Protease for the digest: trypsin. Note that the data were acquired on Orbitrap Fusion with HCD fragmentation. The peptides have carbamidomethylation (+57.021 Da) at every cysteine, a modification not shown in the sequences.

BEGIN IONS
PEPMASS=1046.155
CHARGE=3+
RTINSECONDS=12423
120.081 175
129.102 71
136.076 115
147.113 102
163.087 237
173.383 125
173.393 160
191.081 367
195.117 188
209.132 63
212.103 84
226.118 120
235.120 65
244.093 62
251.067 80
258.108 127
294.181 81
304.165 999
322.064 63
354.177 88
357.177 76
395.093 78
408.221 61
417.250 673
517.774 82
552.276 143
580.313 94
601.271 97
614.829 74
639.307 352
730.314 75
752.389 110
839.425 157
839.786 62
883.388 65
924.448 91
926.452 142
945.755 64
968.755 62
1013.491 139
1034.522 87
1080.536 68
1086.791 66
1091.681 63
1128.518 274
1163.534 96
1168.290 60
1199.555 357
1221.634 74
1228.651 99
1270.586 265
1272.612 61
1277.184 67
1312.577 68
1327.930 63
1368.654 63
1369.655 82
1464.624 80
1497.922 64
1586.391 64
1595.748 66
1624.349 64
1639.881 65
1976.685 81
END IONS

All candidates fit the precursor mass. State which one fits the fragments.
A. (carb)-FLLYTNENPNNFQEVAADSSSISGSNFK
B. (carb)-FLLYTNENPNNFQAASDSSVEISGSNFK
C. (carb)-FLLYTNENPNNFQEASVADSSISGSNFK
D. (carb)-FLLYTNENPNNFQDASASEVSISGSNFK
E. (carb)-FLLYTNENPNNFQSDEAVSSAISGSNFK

A, sequence (carb)-FLLYTNENPNNFQEVAADSSSISGSNFK. The b and y ions that match come to 18 for A, 11 for B, 14 for C, 12 for D and 11 for E.

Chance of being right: 90%
Ion assignments:
304.165 b2
417.250 b3
191.081 b1
1199.555 y12
639.307 y6
1128.518 y11
1270.586 y13
163.087 a1
120.081 immonium F
839.425 y8
552.276 y5
926.452 y9
1013.491 y10
258.108 internal-QE
136.076 immonium Y
752.389 y7
147.113 y1
601.271 internal-PNNFQ
580.313 b4
924.448 b7
212.103 internal-NP
1369.655 y14
294.181 y2
357.177 internal-QEV
730.314 internal-PNNFQE
129.102 y1-H2O
244.093 internal-NE
408.221 y3